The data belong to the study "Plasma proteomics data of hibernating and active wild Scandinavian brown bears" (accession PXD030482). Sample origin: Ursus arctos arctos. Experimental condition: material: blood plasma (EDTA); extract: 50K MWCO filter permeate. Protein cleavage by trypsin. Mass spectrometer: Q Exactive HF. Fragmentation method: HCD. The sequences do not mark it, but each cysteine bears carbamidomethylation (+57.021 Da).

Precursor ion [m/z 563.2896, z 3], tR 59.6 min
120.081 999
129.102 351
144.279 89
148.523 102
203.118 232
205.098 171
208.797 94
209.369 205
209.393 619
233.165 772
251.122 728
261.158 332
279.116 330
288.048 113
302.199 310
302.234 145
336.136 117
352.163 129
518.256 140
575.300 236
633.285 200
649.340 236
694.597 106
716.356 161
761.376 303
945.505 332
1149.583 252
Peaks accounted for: 120.081 is imm(F); 129.102 is y1-18; 205.098 is internal FG; 233.165 is a2; 251.122 is y4-17^2; 261.158 is b2; 279.116 is internal FM; 336.136 is internal MFG; 352.163 is internal FGF; 518.256 is y4; 575.300 is y10^2; 633.285 is y5; 761.376 is y6; 945.505 is y8; 1149.583 is y10
Candidate peptides:
1. IFMFGFALKDEQNK (90%)
Modified residues: none | Molecular formula: C79H118N18O21S | Calculated mass: 1686.8440 Da | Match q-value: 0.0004 | Source protein: Alpha-1-acid glycoprotein (LOC103680130, A0A384DLK6) | Location: 127-140 | Observed mass: 1686.847 Da | Residues the ladder does not order: I1-F2, M3-F4, G5-F6, A7-L8, E11-K14